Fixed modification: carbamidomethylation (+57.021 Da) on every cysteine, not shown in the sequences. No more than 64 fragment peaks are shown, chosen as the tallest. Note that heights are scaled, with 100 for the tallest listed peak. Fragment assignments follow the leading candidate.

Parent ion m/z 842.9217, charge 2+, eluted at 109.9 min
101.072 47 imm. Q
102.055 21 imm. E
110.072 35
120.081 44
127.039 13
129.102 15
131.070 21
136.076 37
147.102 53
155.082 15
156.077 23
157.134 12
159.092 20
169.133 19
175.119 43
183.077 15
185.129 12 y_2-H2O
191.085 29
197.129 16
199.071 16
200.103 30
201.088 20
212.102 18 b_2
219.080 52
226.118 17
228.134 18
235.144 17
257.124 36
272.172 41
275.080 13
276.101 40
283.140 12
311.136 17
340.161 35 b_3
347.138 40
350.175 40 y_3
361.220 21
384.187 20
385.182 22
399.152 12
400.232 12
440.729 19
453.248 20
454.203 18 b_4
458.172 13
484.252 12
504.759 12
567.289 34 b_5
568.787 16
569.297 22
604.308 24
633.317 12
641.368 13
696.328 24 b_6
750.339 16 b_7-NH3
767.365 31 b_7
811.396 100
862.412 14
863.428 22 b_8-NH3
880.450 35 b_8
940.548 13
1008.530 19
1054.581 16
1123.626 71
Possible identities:
1. NPQNIEALQQAGAM(ox)AL	very high, 99%
Modified residues: oxidation on M14
Calculated mass: 1683.8250 Da
Matched intensity: 22%
Bonds covered: 8 of 15
Termini: one end was not made by the enzyme
Order taken from the database: N1-P2, Q9-A13, M14-L16

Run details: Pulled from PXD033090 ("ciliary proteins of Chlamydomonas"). Sample: Chlamydomonas reinhardtii. Sample conditions: strain: 21gr (CC-1690, mt+); genotype: wild type; material: cilia. The proteins underwent trypsin digestion. How were the spectra acquired? On Q Exactive HF, using HCD.